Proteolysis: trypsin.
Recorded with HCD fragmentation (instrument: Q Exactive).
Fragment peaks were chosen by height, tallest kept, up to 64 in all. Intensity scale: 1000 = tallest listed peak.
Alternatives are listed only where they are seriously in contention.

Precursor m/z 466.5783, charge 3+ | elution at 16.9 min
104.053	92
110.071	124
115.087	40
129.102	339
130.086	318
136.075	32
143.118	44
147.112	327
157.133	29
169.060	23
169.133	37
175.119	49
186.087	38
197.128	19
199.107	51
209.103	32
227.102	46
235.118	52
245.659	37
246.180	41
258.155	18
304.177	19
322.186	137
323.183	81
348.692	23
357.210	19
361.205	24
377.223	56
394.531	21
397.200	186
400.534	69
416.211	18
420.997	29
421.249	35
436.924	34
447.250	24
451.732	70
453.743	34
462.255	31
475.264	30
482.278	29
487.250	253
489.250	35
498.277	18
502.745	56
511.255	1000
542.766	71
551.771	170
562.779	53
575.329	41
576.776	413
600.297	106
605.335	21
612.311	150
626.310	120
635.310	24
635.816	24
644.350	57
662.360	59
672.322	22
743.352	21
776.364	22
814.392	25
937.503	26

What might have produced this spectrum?
RTTRYDIDMVK
Estimated confidence: very strong, 99%

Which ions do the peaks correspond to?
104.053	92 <imm(M)>
110.071	124 <unknown>
115.087	40 <unknown>
129.102	339 <y1-H2O>
130.086	318 <y1-NH3>
136.075	32 <imm(Y)>
143.118	44 <unknown>
147.112	327 <y1>
157.133	29 <unknown>
169.060	23 <unknown>
169.133	37 <unknown>
175.119	49 <unknown>
186.087	38 <unknown>
197.128	19 <unknown>
199.107	51 <unknown>
209.103	32 <unknown>
227.102	46 <unknown>
235.118	52 <unknown>
245.659	37 <unknown>
246.180	41 <y2>
258.155	18 <b2>
304.177	19 <unknown>
322.186	137 <unknown>
323.183	81 <unknown>
348.692	23 <unknown>
357.210	19 <unknown>
361.205	24 <unknown>
377.223	56 <y3>
394.531	21 <unknown>
397.200	186 <b6^2>
400.534	69 <unknown>
416.211	18 <unknown>
420.997	29 <unknown>
421.249	35 <unknown>
436.924	34 <unknown>
447.250	24 <unknown>
451.732	70 <unknown>
453.743	34 <b7^2>
462.255	31 <unknown>
475.264	30 <unknown>
482.278	29 <unknown>
487.250	253 <unknown>
489.250	35 <unknown>
498.277	18 <b4-NH3>
502.745	56 <b8-NH3^2>
511.255	1000 <b8^2>
542.766	71 <unknown>
551.771	170 <unknown>
562.779	53 <unknown>
575.329	41 <unknown>
576.776	413 <b9^2>
600.297	106 <unknown>
605.335	21 <y5>
612.311	150 <y10-H2O^2>
626.310	120 <b10^2>
635.310	24 <unknown>
635.816	24 <unknown>
644.350	57 <unknown>
662.360	59 <unknown>
672.322	22 <unknown>
743.352	21 <unknown>
776.364	22 <b6-NH3>
814.392	25 <unknown>
937.503	26 <unknown>

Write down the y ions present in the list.
y1, y2, y3 and y5.

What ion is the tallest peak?
The peak at m/z 511.255 comes from b8^2, that is, the first 8 residues (RTTRYDID), charge 2+.

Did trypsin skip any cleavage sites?
The enzyme failed to cut after R1 and R4, giving a count of 2.